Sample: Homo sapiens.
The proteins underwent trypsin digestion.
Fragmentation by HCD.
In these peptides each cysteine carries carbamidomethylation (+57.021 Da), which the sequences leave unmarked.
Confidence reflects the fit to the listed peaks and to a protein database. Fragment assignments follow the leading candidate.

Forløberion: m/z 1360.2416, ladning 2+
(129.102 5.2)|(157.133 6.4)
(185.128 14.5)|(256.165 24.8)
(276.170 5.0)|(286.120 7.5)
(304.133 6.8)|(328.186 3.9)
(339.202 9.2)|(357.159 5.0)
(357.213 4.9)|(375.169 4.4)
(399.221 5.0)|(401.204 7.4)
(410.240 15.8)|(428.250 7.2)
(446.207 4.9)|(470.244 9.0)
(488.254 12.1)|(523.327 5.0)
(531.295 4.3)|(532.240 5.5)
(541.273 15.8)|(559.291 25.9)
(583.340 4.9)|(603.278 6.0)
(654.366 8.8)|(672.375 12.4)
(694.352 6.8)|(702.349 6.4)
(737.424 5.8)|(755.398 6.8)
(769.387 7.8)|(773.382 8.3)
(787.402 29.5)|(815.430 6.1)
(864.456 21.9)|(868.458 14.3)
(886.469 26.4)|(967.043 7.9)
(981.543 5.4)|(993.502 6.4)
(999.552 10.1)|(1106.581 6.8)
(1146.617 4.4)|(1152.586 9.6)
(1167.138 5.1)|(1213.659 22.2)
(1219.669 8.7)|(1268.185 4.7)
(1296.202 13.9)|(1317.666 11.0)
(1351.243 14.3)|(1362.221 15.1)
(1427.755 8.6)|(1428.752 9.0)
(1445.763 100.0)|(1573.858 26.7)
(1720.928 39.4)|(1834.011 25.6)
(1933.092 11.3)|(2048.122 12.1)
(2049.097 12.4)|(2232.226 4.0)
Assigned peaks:
y5: 694.352
y7: 864.456
y8: 993.502
y9: 1106.581
y10: 1219.669
y12: 1445.763
y13: 1573.858
y14: 1720.928
y15: 1834.011
y16: 1933.092
y16(2+): 967.043
y17: 2048.122
y19: 2232.226
y20(2+): 1167.138
y22(2+): 1268.185
b2: 185.128
b3: 256.165
b5: 488.254
b6: 559.291
b7: 672.375
b8: 787.402
b9: 886.469
b10: 999.552
b11: 1146.617
b22(2+): 1213.659
y1-H2O: 129.102
y2-H2O: 276.170
y12-H2O: 1427.755
b5-H2O: 470.244
b7-H2O: 654.366
b8-H2O: 769.387
b9-H2O: 868.458
b10-H2O: 981.543
a2: 157.133
a6: 531.295
p-H2O(2+): 1351.243
int. AMT-H2O: 286.120
int. AMT: 304.133
int. LDV: 328.186
int. AMTA: 375.169
int. ALDV: 399.221
int. TALD: 401.204
y12-H2O isotope: 1428.752
Assignment: ALAMTALDVIFKPELLEGIREDFK (99%)
Molecular formula: C125H203N29O36S
Calculated mass: 2718.4666 Da
Share of listed intensity explained: 77%
Bonds covered: 17 of 23
Species: Homo sapiens
Order not shown by the fragments: A1-L2, P13-E14, G18-I19, R20-D22, F23-K24